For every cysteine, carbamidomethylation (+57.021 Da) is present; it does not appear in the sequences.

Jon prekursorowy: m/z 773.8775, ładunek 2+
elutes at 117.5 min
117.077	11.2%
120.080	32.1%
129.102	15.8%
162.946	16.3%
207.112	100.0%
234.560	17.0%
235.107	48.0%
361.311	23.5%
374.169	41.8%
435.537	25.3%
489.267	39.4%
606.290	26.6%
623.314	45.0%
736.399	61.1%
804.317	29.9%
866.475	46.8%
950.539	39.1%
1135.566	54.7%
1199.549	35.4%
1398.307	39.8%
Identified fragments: 120.080 immonium F; 129.102 y_1-H2O; 207.112 a_2; 235.107 b_2; 489.267 y_4; 866.475 y_7; 1135.566 y_10-CH4SO; 1199.549 y_10
Assignment: SFIDM[+15.9949]AYTLLNDK
Confidence in the match: 90%
Other candidates: -
Modified residues: oxidation on M5
Elemental formula: C69H107N15O23S
Mass error: +1.3 ppm
Intensity explained: 50%
Bonds covered: 4 of 12
Source protein: Probable DNA-directed RNA polymerase subunit delta (rpoE, P66714)
Position in protein: 15-27
Neutral mass: 1545.740 Da
Order taken from the database: S1-F2, D4-A6, Y7-L9, L10-K13

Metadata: Species: Staphylococcus aureus. Proteolysis: trypsin. These spectra were measured on Orbitrap Fusion Lumos.